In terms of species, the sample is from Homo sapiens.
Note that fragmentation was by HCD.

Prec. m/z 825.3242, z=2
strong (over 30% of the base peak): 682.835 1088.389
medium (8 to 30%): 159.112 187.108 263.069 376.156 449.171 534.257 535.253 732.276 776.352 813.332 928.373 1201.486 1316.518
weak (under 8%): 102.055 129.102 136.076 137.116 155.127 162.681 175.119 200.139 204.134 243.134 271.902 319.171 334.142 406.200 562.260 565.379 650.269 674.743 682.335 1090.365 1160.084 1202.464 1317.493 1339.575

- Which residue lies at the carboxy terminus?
  Arginine, i.e. R.

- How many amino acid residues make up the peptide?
  It has 14 residues.

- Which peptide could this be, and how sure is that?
  #1 SVM[+15.9949]DIC[+57.0215]DYDESSGR - 99%

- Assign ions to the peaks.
  immonium E at 102.055; immonium Y at 136.076; a2+ at 159.112; y1+ at 175.119; b2+ at 187.108; int(M[+15.9949]D) at 263.069; y3+ at 319.171; b3+ at 334.142; int(M[+15.9949]DI) at 376.156; y4+ at 406.200; b4+ at 449.171; a5+ at 534.257; y5+ at 535.253; b5+ at 562.260; y6+ at 650.269; y12++ at 732.276; y7+ at 813.332; y8+ at 928.373; y9+ at 1088.389; y10+ at 1201.486; y11+ at 1316.518

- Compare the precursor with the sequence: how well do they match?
  Using the theoretical m/z of 825.3245, one obtains an error of -0.4 ppm.

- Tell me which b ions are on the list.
  b2, b3, b4 and b5.